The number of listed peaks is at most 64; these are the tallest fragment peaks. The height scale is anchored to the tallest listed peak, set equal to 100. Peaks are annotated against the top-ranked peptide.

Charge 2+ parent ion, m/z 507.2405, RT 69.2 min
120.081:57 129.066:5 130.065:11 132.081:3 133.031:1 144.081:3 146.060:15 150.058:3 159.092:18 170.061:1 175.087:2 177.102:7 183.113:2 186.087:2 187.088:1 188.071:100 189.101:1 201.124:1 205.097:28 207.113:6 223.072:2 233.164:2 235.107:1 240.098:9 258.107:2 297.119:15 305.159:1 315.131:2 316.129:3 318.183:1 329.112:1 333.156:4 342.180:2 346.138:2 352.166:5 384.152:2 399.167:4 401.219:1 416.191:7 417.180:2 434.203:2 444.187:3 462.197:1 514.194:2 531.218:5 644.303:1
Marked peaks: {"205.10": "y1", "352.17": "y2", "258.11": "b2", "315.13": "b3", "462.20": "b4", "187.09": "y1-H2O", "240.10": "b2-H2O", "297.12": "b3-H2O", "444.19": "b4-H2O", "644.30": "b6-H2O", "434.20": "a4", "183.11": "LS-H2O internal", "186.09": "QG internal", "201.12": "LS internal", "207.11": "SF-CO internal", "235.11": "SF internal", "318.18": "GFL internal", "333.16": "QGF internal", "120.08": "imm(F)", "159.09": "imm(W)"}
Candidate: EQGFLSFW (prob. 0.99)
Elemental formula: C50H64N10O13
Calculated monoisotopic mass: 1012.4654 Da
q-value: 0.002
From protein: ADP/ATP translocase 1 (Slc25a4, P48962)
Order taken from the database: E1-Q2, L5-S6

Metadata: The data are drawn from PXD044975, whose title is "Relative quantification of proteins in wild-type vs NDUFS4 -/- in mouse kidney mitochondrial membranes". The biological material was derived from Mus musculus. Experimental condition: material: kidney mitochondrial membranes; genotype: Ndufs4 knockout (-/-); health: Leigh syndrome model; time: age 4-5 weeks. Digestion protease: trypsin. MS2 spectra: HCD, acquired on Q Exactive HF.